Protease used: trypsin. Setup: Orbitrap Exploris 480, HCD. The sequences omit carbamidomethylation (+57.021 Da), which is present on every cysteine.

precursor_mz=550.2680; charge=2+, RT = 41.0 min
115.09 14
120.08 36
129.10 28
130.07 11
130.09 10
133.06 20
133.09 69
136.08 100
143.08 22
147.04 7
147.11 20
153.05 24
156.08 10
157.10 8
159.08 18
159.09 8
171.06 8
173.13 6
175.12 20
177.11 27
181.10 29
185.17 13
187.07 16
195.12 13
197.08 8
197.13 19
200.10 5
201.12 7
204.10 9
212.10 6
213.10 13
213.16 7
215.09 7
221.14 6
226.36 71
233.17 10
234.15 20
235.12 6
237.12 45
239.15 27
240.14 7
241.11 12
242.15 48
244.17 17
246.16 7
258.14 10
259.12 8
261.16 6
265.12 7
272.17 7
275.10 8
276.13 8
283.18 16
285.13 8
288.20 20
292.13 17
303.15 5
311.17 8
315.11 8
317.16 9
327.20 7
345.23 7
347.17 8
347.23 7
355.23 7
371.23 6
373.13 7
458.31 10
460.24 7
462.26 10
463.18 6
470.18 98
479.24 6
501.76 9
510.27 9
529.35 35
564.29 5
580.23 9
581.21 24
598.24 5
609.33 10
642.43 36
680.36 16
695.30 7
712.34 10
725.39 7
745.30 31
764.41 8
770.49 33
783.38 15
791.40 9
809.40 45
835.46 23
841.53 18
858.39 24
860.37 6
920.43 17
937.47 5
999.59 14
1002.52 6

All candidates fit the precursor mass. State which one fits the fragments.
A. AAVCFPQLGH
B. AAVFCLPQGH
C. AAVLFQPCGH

Option C: AAVLFQPCGH. Matched b and y ions: 6 for A, 6 for B and 11 for C.

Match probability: 90%
Peaks accounted for:
- 115.09: a2
- 120.08: imm. F
- 143.08: b2
- 156.08: y1
- 213.10: y2
- 242.15: b3
- 315.11: internal PCG
- 355.23: b4
- 373.13: y3
- 470.18: y4
- 479.24: y8++
- 581.21: y5-NH3
- 598.24: y5
- 745.30: y6
- 858.39: y7